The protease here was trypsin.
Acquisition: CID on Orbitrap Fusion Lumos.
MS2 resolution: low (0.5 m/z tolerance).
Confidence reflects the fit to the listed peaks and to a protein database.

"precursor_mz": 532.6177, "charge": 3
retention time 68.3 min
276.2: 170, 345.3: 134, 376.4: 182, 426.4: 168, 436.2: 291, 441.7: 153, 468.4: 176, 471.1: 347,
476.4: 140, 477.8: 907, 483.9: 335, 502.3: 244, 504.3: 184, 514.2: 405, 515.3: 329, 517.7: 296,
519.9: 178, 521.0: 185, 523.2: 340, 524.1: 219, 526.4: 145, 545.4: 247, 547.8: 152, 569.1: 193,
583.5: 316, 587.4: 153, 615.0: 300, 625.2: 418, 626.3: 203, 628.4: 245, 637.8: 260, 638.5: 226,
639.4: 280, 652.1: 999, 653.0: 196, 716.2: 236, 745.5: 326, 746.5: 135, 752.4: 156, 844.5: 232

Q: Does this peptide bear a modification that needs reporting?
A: Yes. To report: a TMT 6/10/11-plex tag on the N-terminus.

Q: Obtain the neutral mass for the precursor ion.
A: Mass (neutral) 1594.831 Da, computed as (m/z − 1.00728) × 3.

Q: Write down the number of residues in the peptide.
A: Residues: 12.

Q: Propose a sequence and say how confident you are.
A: (tmt)-ISDAEVLHAHQF (confidence 99%)

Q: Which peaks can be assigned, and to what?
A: [(276.2, "y2-H2O"), (426.4, "y7++"), (477.8, "b11+++"), (502.3, "y4"), (526.4, "y9++"), (545.4, "b3"), (547.8, "b8++"), (583.5, "b9++"), (639.4, "y5"), (652.1, "b10++"), (716.2, "b11++"), (745.5, "b5"), (746.5, "b5 isotope"), (752.4, "y6"), (844.5, "b6")]

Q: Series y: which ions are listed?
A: y4, y5, y6, y7 and y9.

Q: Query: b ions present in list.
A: b3, b5, b6, b8, b9, b10 and b11.

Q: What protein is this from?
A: Nitrogen regulatory protein P-II (Synpcc7942_1476, Q31N63), residues 93 to 104.

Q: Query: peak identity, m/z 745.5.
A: The peak at m/z 745.5 comes from b5, that is, the first 5 residues (ISDAE), charge 1+.